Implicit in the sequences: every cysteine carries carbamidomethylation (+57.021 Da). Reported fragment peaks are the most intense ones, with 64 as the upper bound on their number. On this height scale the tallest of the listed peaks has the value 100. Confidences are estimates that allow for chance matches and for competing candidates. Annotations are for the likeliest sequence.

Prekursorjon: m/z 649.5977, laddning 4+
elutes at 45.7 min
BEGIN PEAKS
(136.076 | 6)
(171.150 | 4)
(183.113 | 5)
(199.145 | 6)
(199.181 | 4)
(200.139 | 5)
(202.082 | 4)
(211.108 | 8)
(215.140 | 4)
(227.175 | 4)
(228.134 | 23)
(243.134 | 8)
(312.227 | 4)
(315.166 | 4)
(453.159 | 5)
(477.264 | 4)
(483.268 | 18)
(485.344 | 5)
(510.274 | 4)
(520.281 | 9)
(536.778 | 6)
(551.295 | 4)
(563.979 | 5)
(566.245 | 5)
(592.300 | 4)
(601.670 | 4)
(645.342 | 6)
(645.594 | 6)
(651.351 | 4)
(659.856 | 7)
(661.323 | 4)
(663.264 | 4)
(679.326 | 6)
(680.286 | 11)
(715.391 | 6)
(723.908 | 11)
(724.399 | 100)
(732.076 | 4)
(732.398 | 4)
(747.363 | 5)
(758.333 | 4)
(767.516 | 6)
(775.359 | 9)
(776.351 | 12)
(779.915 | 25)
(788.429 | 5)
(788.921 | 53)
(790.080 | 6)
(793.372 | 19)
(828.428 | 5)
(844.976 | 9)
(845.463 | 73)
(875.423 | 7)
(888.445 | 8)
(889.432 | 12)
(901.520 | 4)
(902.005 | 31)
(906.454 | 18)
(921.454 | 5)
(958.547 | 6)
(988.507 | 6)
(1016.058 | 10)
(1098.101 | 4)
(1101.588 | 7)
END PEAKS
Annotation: 136.08 = immonium Y | 199.18 = internal-LL-CO | 200.14 = a(2) | 202.08 = internal-NS | 211.11 = b(2)-NH3 | 215.14 = internal-IE-CO | 227.18 = internal-LL | 228.13 = b(2) | 243.13 = internal-IE | 315.17 = b(3) | 453.16 = internal-SSYD | 483.27 = y(13)³⁺ | 485.34 = y(4) | 563.98 = y(15)³⁺ | 601.67 = y(16)³⁺ | 645.34 = parent-NH3⁴⁺ | 645.59 = parent-NH3⁴⁺ 13C | 663.26 = b(6)-NH3 | 680.29 = b(6) | 715.39 = y(13)-H2O²⁺ | 724.40 = y(13)²⁺ | 767.52 = y(7) | 775.36 = b(7)-H2O | 776.35 = b(7)-NH3 | 779.92 = y(14)-H2O²⁺ | 788.92 = y(14)²⁺ | 790.08 = y(21)³⁺ | 793.37 = b(7) | 845.46 = y(15)²⁺ | 888.45 = b(8)-H2O | 889.43 = b(8)-NH3 | 902.01 = y(16)²⁺ | 906.45 = b(8) | 958.55 = y(17)²⁺ | 1016.06 = y(18)²⁺
Possible sequences:
  LNSSYDLLIEPQ[+0.9840]SHETPGKPLKK, probability 90%
Mods: deamidation on Q12; Formula: C116H187N29O38; Calculated monoisotopic mass: 2594.3592 Da; Intensity explained: 77%; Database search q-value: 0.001; Neutral mass: 2594.362 Da; Order taken from the database: L1-N2, S4-Y5, P11-T16, P17-K19, P20-K23

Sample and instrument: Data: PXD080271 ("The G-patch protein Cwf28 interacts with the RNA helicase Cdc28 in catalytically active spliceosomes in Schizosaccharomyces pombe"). The sample was sourced from Schizosaccharomyces pombe. The study asks which proteins associate with the essential fission yeast G-patch protein Cwf28, to place it within the spliceosome. Native Cwf28-containing complexes were isolated by tandem affinity purification from a TAP-tagged strain and identified by LC-MS/MS. Two biological replicates were each measured in technical duplicate, with no control pulldown. Recorded for this sample: strain: h- cwf28-TAP::KanMX4; genotype: Cwf28 C-terminally TAP-tagged; material: tandem affinity purification eluate from cells; treatment: bait: Cwf28-TAP; medium: YE + 5S, 32 °C; extract: tandem affinity purification, tryptic digest. Digestion protease: trypsin. The fragmentation method was HCD, and the measurements were made on LTQ Orbitrap Elite.